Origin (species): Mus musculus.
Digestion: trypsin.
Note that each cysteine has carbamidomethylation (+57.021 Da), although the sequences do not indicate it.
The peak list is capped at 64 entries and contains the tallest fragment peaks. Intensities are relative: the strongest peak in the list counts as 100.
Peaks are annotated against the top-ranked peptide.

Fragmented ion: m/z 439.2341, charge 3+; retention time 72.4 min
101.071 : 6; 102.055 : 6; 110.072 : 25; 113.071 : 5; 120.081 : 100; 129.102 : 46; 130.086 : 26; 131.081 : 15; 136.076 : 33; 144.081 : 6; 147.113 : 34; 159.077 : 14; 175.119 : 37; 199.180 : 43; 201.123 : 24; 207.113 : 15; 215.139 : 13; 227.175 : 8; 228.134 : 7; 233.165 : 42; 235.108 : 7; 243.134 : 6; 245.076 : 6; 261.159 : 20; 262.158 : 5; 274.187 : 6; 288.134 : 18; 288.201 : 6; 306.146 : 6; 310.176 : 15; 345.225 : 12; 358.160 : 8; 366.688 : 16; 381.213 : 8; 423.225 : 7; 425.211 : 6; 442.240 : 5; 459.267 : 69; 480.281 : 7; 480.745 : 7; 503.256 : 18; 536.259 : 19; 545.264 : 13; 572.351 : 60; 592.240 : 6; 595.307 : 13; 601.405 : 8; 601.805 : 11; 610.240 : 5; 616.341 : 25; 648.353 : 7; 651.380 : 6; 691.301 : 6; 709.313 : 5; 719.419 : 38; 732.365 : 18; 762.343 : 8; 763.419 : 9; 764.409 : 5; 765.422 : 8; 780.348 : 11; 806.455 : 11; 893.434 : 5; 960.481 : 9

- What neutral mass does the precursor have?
  That works out to 1314.680 Da: (m/z − 1.00728) × 3.

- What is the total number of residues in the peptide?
  Its length is 11 residues.

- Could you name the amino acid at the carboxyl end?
  K, that is, lysine.

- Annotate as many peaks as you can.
  147.113: y1 | 310.176: y2 | 381.213: y3 | 480.281: y4 | 595.307: y5 | 732.365: y6 | 366.688: y6++ | 423.225: y7++ | 960.481: y8 | 480.745: y8++ | 545.264: y9++ | 601.805: y10++ | 227.175: b2 | 129.102: y1-H2O | 130.086: y1-NH3 | 536.259: y9-H2O++ | 199.180: a2 | 358.160: internal IEN[+0.9840] | 102.055: immonium E | 110.072: immonium H | 136.076: immonium Y

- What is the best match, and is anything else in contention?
  IIEN[+0.9840]LHDVAYK - 99%

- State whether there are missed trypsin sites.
  The peptide contains none.

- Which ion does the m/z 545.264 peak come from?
  The peak at m/z 545.264 is assigned to y9++, which represents the last 9 residues (ENLHDVAYK), charge 2+.

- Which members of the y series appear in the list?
  y1, y2, y3, y4, y5, y6, y7, y8, y9 and y10.